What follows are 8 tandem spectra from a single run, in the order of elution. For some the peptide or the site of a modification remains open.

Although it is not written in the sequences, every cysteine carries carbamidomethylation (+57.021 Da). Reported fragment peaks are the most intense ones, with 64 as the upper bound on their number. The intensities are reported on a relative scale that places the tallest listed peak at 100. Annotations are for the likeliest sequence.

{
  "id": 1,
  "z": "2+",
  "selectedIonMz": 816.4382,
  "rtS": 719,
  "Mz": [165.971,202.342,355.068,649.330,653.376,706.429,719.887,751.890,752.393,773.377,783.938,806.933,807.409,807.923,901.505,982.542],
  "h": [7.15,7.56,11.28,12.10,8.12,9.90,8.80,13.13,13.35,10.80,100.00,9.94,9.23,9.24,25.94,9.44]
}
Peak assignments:
- 649.33: y5
- 653.38: b5
- 982.54: b8 +TID
- 783.94: precursor-CH4SO 2+
- 806.93: precursor-H2O 2+
- 807.41: precursor-NH3 2+
Call: RRKPDTIDVQQM[Oxidation]K selected as M+1 (prob. 0.60) / anything else (prob. 0.40)

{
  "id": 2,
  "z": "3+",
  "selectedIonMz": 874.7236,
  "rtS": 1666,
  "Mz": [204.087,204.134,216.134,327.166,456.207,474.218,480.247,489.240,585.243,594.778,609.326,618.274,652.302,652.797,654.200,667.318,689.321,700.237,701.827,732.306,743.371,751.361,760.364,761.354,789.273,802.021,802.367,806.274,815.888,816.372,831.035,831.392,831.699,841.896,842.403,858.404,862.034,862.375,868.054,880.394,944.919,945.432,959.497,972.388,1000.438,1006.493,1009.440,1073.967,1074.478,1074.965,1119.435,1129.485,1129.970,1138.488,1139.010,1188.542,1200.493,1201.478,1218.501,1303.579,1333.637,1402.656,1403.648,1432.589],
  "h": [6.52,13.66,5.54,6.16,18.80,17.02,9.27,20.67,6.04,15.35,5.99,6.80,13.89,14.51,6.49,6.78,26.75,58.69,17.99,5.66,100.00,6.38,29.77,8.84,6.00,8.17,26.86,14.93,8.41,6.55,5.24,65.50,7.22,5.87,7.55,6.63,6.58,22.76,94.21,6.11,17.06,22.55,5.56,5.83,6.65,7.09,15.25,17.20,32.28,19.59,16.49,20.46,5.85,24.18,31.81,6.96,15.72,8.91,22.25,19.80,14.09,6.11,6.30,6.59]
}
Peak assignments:
- 204.13: y2 +GK
- 489.24: y5 +NGN
- 618.27: y6 +E
- 689.32: y7 +A
- 760.36: y8 +A
- 831.39: y9 +A
- 959.50: y10 +K
- 480.25: y10 2+
- 1188.54: y12 +ND
- 594.78: y12 2+
- 1303.58: y13 +D
- 652.30: y13 2+
- 1402.66: y14 +V
- 701.83: y14 2+
- 751.36: y15 2+ +V
- 815.89: y16 2+ +E
- 880.39: y17 2+ +E
- 944.92: y18 2+ +E
- 1009.44: y19 2+ +E
- 1073.97: y20 2+ +E
- 1138.49: y21 2+ +E
- 802.02: y22 3+ +K
- 831.04: y23 3+ +S
- 474.22: b4
- 732.31: b6 +EE
- 1119.44: b9 +EEE
- 1218.50: b10 +V
- 1432.59: b12 +VD
- 1000.44: y19-H2O 2+
- 1129.49: y21-H2O 2+
- 1129.97: y21-NH3 2+
- 327.17: b3-H2O
- 456.21: b4-H2O
- 585.24: b5-H2O
- 972.39: b8-H2O
- 1200.49: b10-H2O
- 1201.48: b10-NH3
- 868.05: precursor-H2O 3+
- 216.13: internal-SK
- 652.80: y13 2+ iso1
- 1074.48: y20 2+ iso1
- 1403.65: y14 iso1
Call: ESKEEEEEEVVDNDKAAAENGNGK selected as M+2 (prob. 0.99)

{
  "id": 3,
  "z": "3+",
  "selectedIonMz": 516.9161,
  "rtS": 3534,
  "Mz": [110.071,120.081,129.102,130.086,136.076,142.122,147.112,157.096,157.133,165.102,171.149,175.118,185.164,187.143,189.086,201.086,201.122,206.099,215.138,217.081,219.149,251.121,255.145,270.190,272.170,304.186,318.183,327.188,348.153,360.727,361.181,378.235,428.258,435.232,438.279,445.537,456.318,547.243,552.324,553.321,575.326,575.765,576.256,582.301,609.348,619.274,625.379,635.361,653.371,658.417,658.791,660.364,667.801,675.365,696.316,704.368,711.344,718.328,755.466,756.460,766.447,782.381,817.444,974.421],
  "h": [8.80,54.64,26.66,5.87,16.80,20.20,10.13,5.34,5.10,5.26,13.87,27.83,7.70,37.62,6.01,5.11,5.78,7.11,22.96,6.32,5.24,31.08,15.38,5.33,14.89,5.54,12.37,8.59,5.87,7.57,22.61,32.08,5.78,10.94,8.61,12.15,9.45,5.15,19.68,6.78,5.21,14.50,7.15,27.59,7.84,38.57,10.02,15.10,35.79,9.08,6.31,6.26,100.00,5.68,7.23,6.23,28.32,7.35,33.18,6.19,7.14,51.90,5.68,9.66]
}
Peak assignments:
- 175.12: y1 +R
- 361.18: y3 +GE
- 575.77: y10 2+
- 619.27: y11 2+ +S
- 667.80: y12 2+ +P
- 445.54: y12 3+
- 718.33: y13 2+ +T
- 215.14: b2 +IT
- 658.79: y12-H2O 2+
- 187.14: a2
- 348.15: internal-PSY
- 120.08: imm. F
- 136.08: imm. Y
Call: ITPSYVAFTADGER, carrying a sodium ion in place of a proton (+21.982 Da) at an undetermined site (prob. 0.40) / anything else (prob. 0.60)

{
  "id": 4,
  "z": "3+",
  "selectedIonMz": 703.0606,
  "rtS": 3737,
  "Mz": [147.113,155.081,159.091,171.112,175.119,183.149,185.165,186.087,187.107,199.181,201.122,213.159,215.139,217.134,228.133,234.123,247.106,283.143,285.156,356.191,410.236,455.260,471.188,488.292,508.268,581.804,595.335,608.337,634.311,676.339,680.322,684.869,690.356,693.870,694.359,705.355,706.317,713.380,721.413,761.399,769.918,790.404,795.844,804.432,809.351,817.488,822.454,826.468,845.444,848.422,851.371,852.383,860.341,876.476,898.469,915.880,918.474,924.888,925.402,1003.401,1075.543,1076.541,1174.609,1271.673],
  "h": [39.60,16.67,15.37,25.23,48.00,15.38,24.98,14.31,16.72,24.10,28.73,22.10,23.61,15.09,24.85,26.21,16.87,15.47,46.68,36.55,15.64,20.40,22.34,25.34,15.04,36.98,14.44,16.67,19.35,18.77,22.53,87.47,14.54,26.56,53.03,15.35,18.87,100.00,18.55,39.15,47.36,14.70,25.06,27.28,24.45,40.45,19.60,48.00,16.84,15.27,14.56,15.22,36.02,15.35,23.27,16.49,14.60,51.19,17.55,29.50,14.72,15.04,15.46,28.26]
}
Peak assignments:
- 147.11: y1 +K
- 488.29: y4 +PML
- 845.44: y8
- 1174.61: y12
- 1271.67: y13 +P
- 684.87: y14 2+ +P
- 713.38: y15 2+ +G
- 769.92: y16 2+ +L
- 826.47: y17 2+ +L
- 171.11: b2 +GI
- 285.16: b3 +N
- 356.19: b4 +A
- 455.26: b5 +V
- 761.40: y16-NH3 2+
- 721.41: b8-NH3
- 817.49: b9-H2O
Call: GINAVLLGPPGSGKGTQAPMLK selected as M+1 (prob. 0.99)

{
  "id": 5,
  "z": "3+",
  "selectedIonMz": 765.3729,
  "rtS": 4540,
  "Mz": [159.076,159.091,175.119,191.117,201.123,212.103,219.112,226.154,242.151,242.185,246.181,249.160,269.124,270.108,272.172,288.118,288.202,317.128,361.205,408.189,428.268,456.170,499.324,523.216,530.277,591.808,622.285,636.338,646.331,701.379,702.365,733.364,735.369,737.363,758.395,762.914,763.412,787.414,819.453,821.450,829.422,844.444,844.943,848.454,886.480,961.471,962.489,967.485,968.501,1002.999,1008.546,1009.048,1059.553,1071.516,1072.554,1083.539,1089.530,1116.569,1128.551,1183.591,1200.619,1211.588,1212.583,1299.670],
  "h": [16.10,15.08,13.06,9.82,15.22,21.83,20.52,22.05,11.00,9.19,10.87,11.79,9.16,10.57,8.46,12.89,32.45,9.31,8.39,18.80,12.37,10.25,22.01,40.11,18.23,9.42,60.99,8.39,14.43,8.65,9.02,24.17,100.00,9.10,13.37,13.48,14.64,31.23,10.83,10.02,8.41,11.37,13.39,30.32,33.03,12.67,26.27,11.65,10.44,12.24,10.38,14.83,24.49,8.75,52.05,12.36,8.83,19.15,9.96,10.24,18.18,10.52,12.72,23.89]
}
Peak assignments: none
Call: no peptide assigned

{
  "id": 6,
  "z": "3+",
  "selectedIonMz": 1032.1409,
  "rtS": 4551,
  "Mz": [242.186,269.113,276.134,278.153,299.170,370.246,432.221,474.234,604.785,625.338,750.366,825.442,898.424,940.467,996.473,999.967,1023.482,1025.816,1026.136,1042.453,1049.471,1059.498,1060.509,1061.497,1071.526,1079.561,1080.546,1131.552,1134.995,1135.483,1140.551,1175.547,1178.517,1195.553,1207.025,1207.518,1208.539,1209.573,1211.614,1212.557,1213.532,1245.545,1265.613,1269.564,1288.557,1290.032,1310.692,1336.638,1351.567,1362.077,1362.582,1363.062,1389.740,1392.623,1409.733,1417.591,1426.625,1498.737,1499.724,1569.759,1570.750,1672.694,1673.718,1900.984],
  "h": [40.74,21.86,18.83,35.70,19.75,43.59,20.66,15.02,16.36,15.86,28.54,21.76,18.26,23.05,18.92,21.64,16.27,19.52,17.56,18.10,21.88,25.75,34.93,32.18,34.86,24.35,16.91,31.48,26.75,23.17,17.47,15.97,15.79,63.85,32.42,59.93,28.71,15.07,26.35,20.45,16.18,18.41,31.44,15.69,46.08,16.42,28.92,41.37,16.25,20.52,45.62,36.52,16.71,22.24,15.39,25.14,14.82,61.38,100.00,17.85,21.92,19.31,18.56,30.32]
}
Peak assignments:
- 278.15: y2 +MK
- 625.34: y5 +SFI
- 825.44: y7 +LS
- 940.47: y8 +D
- 1071.53: y9 +M
- 604.79: y10 2+ +H
- 1265.61: y11 +G
- 1336.64: y12 +A
- 898.42: y17 2+
- 1135.00: y22 2+
- 1178.52: y23 2+ +S
- 1207.03: y24 2+ +G
- 1288.56: y25 2+ +Y
- 1362.08: y26 2+ +F
- 242.19: b2 +IK
- 370.25: b3 +Q
- 996.47: b9
- 1351.57: b26 2+
- 1417.59: y27-NH3 2+
- 432.22: b8-H2O 2+
- 1269.56: b25-NH3 2+
- 1207.52: y24 2+ iso1
- 1362.58: y26 2+ iso1
Call: IKQFYGSGDADDSEGSVAGHMDLSSFIMK selected as M+2 (prob. 0.99)

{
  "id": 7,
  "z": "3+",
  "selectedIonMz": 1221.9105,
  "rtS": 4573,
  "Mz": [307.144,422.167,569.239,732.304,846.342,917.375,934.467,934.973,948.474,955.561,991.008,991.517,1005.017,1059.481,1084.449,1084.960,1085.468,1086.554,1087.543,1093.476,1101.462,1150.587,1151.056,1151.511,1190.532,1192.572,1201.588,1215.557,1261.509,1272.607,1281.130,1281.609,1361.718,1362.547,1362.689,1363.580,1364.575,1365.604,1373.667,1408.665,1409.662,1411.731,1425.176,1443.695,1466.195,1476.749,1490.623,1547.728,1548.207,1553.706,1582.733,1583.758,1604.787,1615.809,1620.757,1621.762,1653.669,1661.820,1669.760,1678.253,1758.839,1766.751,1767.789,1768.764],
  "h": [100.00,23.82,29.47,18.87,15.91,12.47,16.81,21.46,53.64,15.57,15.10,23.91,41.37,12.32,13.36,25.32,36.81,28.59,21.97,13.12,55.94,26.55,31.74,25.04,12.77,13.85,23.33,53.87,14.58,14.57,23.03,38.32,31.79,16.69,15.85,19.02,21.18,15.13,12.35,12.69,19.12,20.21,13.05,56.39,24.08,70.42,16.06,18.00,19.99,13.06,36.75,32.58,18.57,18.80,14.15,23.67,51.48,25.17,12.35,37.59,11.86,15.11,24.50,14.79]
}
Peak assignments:
- 307.14: y2 +CK
- 422.17: y3 +D
- 569.24: y4 +F
- 732.30: y5 +Y
- 846.34: y6 +N
- 917.38: y7 +A
- 1101.46: y9 +PS
- 1261.51: y10 +C
- 1362.55: y11 +T
- 1490.62: y12 +Q
- 1653.67: y13 +Y
- 1766.75: y14 +I
- 1093.48: y18 2+
- 955.56: b9
- 1361.72: b13
- 1476.75: b14 +D
- 1604.79: b15 +Q
- 1661.82: b16 +G
- 948.47: b18 2+ +PH
- 1005.02: b19 2+ +I
- 1086.55: b20 2+ +Y
- 1150.59: b21 2+ +Q
- 1281.13: b23 2+ +TC
- 1408.67: b26 2+ +PSA
- 1620.76: b29 2+ +NYF
- 1678.25: b30 2+ +D
- 1084.45: y9-NH3
- 1084.96: y18-NH3 2+
- 1192.57: b22-NH3 2+
- 1272.61: b23-NH3 2+
- 1669.76: b30-NH3 2+
- 1215.56: precursor-NH3 3+
- 1085.47: y18-NH3 2+ iso1
Call: RPYGVGLLVAGYDDQGPHIYQTCPSANYFDCK selected as M+2 (prob. 0.98)

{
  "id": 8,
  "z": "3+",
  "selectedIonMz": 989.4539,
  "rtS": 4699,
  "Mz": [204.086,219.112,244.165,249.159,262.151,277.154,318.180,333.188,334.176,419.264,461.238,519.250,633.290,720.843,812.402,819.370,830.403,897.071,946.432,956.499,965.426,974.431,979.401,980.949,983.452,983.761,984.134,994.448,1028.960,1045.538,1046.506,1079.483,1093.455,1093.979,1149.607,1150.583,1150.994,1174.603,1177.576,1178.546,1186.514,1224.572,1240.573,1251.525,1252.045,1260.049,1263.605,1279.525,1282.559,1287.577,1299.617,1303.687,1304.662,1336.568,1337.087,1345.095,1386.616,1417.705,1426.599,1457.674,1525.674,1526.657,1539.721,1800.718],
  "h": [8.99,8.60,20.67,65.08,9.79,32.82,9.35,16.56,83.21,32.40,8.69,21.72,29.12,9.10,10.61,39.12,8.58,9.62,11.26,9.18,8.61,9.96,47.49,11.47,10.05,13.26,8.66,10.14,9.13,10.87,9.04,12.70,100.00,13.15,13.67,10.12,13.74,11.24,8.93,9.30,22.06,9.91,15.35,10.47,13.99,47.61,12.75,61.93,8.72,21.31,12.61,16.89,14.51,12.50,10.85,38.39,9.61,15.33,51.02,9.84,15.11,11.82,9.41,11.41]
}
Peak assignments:
- 262.15: y2 +SR
- 333.19: y3 +A
- 519.25: y5 +GE
- 633.29: y6 +N
- 819.37: y7 +W
- 979.40: y8 +C
- 1093.46: y9 +N
- 1279.53: y10 +W
- 1426.60: y11 +F
- 1525.67: y12 +V
- 1800.72: y14 +CD
- 1028.96: y16 2+ +KK
- 1150.99: y18 2+ +DE
- 1186.51: y19 2+ +A
- 1260.05: y20 2+ +F
- 1345.10: y22 2+ +GI
- 897.07: y22 3+
- 277.15: b2 +LY
- 334.18: b3 +G
- 720.84: b12 2+
- 1251.53: y20-NH3 2+
- 1336.57: y22-NH3 2+
- 249.16: a2
- 983.45: precursor-NH3 3+
- 219.11: internal-FA
- 318.18: internal-GIF
Call: LYGIFADEKKCDVFWNCWNGEASR selected as M+1 (prob. 0.99)

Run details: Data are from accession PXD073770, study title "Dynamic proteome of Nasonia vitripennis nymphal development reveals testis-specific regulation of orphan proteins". The sample derives from Nasonia vitripennis. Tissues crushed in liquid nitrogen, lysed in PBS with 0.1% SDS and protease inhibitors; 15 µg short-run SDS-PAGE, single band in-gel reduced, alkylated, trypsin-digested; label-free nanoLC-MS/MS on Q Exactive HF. The protease used was trypsin. Tandem mass spectra were obtained on Q Exactive HF.